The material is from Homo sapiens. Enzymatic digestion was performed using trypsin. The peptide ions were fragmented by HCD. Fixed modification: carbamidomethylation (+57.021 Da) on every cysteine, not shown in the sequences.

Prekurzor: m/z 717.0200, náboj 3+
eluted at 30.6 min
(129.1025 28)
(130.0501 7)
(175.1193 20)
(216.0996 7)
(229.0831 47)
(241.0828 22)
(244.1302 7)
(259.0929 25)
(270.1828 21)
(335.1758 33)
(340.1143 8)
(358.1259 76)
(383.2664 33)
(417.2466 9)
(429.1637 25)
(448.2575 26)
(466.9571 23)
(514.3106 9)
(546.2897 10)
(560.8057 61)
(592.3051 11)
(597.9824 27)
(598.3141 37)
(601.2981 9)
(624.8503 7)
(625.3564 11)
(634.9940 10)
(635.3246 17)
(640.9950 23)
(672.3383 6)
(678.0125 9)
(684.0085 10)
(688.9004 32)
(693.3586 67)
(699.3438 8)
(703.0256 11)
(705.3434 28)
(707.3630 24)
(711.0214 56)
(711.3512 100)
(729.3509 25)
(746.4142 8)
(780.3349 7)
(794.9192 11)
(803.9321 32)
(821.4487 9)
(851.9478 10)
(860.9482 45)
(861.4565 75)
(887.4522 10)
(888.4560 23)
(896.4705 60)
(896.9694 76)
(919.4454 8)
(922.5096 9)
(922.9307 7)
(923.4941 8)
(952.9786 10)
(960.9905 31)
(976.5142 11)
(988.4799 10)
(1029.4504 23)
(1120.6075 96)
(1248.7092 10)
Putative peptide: [Acetyl]-GEEANDDKKPTTKFELER
Confidence in the match: very high, 99%
Modified residues: acetylation on the N-terminus
Precursor error: +2.2 ppm
Explained intensity: 73%
Taxon: Homo sapiens
Fragment assignments:
- 175.1193: y1
- 229.0831: b2
- 241.0828: int EE-H2O
- 244.1302: int DK
- 259.0929: int EE
- 340.1143: b3-H2O
- 358.1259: b3
- 417.2466: y3
- 429.1637: b4
- 546.2897: y4
- 560.8057: y9^2
- 597.9824: y15^3
- 598.3141: y15^3 isotope
- 624.8503: y10^2
- 625.3564: y10^2 isotope
- 640.9950: y16^3
- 684.0085: y17^3
- 688.9004: y11^2
- 693.3586: y5
- 711.0214: precursor-H2O^3
- 711.3512: precursor-NH3^3
- 746.4142: y12^2
- 794.9192: y13-H2O^2
- 803.9321: y13^2
- 821.4487: y6
- 851.9478: y14-H2O^2
- 860.9482: y14^2
- 861.4565: y14^2 isotope
- 896.4705: y15^2
- 896.9694: y15^2 isotope
- 922.5096: y7
- 960.9905: y16^2
- 1029.4504: b9
- 1120.6075: y9
- 1248.7092: y10